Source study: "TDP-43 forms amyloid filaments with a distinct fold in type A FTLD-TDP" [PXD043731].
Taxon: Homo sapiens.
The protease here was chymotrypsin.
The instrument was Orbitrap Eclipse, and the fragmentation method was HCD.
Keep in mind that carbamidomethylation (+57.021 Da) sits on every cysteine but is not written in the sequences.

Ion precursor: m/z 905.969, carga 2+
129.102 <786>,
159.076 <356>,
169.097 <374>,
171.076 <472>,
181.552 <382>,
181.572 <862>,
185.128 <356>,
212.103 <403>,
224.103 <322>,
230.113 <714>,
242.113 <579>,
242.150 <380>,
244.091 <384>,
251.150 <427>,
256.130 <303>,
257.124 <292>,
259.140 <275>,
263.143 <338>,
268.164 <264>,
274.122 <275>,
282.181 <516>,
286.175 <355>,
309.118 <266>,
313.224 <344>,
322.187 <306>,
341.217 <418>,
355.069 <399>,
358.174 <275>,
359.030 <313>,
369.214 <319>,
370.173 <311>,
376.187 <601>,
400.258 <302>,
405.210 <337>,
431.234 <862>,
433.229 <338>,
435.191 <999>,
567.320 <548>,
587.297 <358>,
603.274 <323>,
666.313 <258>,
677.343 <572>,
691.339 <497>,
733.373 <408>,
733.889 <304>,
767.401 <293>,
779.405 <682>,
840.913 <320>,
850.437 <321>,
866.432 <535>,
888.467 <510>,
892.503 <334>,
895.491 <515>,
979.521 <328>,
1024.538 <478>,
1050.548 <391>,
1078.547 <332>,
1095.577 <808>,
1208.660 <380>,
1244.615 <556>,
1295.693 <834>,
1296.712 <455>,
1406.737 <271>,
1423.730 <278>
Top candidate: ASTQQSLAEKEAHLANL
Reliability: 0.99
Molecular formula: C76H127N23O28
Calculated monoisotopic mass: 1809.9221 Da
Share of listed intensity explained: 30%
Taxon: Homo sapiens
Matched peaks:
y5	567.320
y7	767.401
y8	895.491
y9	1024.538
y10	1095.577
y11	1208.660
y12	1295.693
y13	1423.730
b2	159.076
b6	603.274
b11++	587.297
b12	1244.615
b13++	691.339
y10-NH3	1078.547
y13-NH3	1406.737
b3-H2O	242.113
b4-H2O	370.173
AHL internal	322.187
TQQ internal	358.174